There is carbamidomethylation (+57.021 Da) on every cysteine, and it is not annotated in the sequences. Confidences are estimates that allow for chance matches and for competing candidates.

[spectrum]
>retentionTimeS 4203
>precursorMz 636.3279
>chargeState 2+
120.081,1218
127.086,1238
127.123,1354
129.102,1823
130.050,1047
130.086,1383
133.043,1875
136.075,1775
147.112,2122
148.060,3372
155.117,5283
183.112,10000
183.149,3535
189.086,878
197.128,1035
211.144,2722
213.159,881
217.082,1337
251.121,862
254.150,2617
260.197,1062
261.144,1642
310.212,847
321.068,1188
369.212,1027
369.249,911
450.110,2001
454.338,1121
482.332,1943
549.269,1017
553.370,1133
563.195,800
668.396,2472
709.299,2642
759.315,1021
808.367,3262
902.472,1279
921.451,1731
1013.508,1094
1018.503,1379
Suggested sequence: (+26.02)-VGAPLVCCEIK 0.85
Backbone bonds with an ion: 8 of 10; Protein: Fatty acid CoA ligase Acsl3 (ACSL3, O95573); Location: 497-507
Fragment annotation: y1-H2O at 129.102; y1-NH3 at 130.086; Imm-C(cam) at 133.043; y1 at 147.112; a2 at 155.117; b2 at 183.112; internal PL-CO at 183.149; internal PL at 211.144; internal LV at 213.159; b3 at 254.150; y2 at 260.197; internal PLV at 310.212; internal CC at 321.068; internal CCE at 450.110; y4 at 549.269; internal CCEI at 563.195; y5 at 709.299; internal PLVCCE at 759.315; y6 at 808.367; y7 at 921.451; y8 at 1018.503

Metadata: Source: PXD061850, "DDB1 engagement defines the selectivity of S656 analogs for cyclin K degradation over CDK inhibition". The sample was taken from Homo sapiens. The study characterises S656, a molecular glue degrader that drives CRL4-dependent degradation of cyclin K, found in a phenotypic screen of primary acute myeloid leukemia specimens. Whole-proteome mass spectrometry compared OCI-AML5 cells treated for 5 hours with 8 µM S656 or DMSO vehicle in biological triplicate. Sample conditions: strain: OCI-AML5; material: cells. Protein digestion was performed with trypsin. How were the spectra acquired? On Q Exactive HF, using HCD.